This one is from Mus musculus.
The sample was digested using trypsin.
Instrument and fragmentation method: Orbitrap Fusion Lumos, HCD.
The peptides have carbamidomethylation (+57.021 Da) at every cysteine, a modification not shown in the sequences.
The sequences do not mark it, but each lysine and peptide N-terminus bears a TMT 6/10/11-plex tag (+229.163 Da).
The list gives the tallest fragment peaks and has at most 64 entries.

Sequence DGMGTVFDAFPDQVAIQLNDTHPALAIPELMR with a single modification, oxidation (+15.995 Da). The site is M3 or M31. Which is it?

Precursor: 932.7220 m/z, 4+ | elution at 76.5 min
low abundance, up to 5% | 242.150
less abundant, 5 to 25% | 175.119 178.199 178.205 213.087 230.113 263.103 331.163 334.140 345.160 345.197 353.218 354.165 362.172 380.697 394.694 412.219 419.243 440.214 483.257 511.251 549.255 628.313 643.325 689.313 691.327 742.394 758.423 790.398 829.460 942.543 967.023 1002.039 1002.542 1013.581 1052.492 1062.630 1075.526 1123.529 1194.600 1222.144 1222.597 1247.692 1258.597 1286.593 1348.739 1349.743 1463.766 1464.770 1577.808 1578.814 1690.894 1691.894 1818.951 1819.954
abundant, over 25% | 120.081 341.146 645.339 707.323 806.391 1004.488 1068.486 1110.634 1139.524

Fits M3, not M31: y5 at 645.339, b6 at 806.391 and y10 at 1110.634. Assigned site M3: DGM[+15.9949]GTVFDAFPDQVAIQLNDTHPALAIPELMR.

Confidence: 99%
Ion assignments:
- 120.081: Imm-F
- 175.119: y1
- 213.087: int PD
- 242.150: int IQ
- 263.103: int FD
- 334.140: int FDA
- 341.146: int PDQ
- 345.197: b1
- 353.218: int PALA
- 362.172: int VFD
- 419.243: y3
- 440.214: int PDQV
- 511.251: int PDQVA
- 549.255: b3
- 628.313: y5-NH3
- 643.325: b5-CH4SO
- 645.339: y5
- 689.313: b5-H2O
- 707.323: b5
- 742.394: b6-CH4SO
- 758.423: y6
- 806.391: b6
- 829.460: y7
- 942.543: y8
- 1002.039: y18++
- 1002.542: y18++ isotope
- 1004.488: b8-CH4SO
- 1013.581: y9
- 1068.486: b8
- 1075.526: b9-CH4SO
- 1110.634: y10
- 1139.524: b9
- 1222.597: b10-CH4SO
- 1247.692: y11
- 1258.597: a10
- 1286.593: b10
- 1348.739: y12
- 1349.743: y12 isotope
- 1463.766: y13
- 1464.770: y13 isotope
- 1577.808: y14
- 1578.814: y14 isotope
- 1690.894: y15
- 1691.894: y15 isotope
- 1818.951: y16
- 1819.954: y16 isotope